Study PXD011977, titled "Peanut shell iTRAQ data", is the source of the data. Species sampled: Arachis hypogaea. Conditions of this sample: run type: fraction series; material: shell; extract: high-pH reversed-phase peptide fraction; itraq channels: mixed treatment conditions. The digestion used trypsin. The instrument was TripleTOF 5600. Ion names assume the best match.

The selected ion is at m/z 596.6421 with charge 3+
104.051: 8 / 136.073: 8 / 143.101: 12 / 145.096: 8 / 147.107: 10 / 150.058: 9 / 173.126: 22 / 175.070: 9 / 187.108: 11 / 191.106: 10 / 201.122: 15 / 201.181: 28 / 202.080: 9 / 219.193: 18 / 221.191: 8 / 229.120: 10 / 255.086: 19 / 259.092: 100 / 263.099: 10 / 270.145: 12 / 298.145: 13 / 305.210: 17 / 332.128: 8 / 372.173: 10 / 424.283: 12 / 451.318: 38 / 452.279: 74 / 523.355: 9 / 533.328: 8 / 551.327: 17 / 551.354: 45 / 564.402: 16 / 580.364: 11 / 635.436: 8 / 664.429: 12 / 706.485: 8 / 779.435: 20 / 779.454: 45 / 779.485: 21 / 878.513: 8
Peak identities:
104.051  M immonium
150.058  y1
305.210  intact tag
424.283  a1
452.279  b1
523.355  a2
533.328  b2-H2O
551.354  b2
664.429  b3
779.454  b4
878.513  b5
Call: [iTRAQ8plex]-FVIDVANSLSSSNM, 90%
Modified residues: an iTRAQ 8-plex tag on the N-terminus | Formula: C70[13C]7H126N19[15N]O26S | Theoretical neutral mass: 1786.9078 Da | Intensity explained: 34% | Bond coverage: 6 of 13 | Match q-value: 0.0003 | Protein: Enoyl reductase (ER) domain-containing protein (Ahy_B03g063593, A0A444ZXU4) | Location: 341-354 | Precursor neutral mass: 1786.904 Da | Stretches of unproven order: A6-N13